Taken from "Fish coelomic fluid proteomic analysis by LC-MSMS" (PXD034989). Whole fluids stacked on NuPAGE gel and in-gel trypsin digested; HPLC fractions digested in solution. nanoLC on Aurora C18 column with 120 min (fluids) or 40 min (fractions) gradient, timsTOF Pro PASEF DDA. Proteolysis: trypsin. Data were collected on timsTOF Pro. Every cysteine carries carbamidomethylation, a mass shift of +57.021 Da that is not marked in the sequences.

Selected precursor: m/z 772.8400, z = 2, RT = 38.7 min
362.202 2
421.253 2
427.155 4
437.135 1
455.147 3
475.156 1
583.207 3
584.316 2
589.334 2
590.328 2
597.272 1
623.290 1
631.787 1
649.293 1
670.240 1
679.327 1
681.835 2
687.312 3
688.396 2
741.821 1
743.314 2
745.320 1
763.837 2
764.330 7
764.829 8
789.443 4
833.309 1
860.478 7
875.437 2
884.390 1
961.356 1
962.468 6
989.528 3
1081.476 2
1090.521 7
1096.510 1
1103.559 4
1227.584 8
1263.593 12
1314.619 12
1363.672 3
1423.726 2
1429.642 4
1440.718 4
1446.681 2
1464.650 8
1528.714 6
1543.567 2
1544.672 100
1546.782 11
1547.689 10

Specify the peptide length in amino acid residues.
Peptide length = 12 residues.

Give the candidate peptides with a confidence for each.
1) DDSHQSYQYVFR	0.99

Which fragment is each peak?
{"421.253": "y3", "584.316": "y4", "875.437": "y6", "962.468": "y7", "1090.521": "y8", "1227.584": "y9", "1314.619": "y10", "1429.642": "y11", "455.147": "b4", "583.207": "b5", "670.240": "b6", "833.309": "b7", "961.356": "b8", "649.293": "y10-NH3++", "437.135": "b4-H2O", "427.155": "a4", "763.837": "p-H2O++", "764.330": "p-NH3++", "1544.672": "p", "764.829": "p-NH3++ M+1"}

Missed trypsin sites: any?
Missed cleavages: none.

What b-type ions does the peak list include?
b4, b5, b6, b7 and b8.

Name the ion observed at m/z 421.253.
The signal at m/z 421.253 is annotated y3: the last 3 residues (VFR), charge 1+.

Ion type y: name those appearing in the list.
y3, y4, y6, y7, y8, y9, y10 and y11.